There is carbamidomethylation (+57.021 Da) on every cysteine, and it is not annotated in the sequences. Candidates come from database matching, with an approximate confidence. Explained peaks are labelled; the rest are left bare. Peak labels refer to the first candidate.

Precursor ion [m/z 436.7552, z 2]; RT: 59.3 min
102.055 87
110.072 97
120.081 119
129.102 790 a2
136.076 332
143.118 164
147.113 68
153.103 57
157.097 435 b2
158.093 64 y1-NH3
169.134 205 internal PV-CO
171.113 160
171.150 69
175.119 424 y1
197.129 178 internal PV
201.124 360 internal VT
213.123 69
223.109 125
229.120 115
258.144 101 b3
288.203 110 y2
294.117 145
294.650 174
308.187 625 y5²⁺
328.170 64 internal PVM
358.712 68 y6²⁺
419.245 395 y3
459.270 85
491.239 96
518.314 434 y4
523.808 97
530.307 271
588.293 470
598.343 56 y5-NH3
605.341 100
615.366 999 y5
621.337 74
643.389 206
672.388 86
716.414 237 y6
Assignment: GVTPVMIR (0.99)
Mods: none | Chemical formula: C38H69N11O10S | Source protein: Congested-like trachea protein (101742633, A0A8R1WID0) | Location: 265-272 | Organism: Bombyx mori | Neutral mass: 871.496 Da | Stretches of unproven order: G1-V2

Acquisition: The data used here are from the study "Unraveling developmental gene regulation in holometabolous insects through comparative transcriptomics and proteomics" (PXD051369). The specimen is from Bombyx mori. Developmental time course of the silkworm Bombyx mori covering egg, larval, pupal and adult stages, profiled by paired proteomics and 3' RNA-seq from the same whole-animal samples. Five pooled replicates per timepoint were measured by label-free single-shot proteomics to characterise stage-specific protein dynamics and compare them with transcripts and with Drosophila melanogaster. Experimental condition: material: whole animal; time: pupa, day 3 post-pupation; stage: pupa. Digestion enzyme: trypsin. Fragmentation: HCD; instrument: Orbitrap Exploris 480.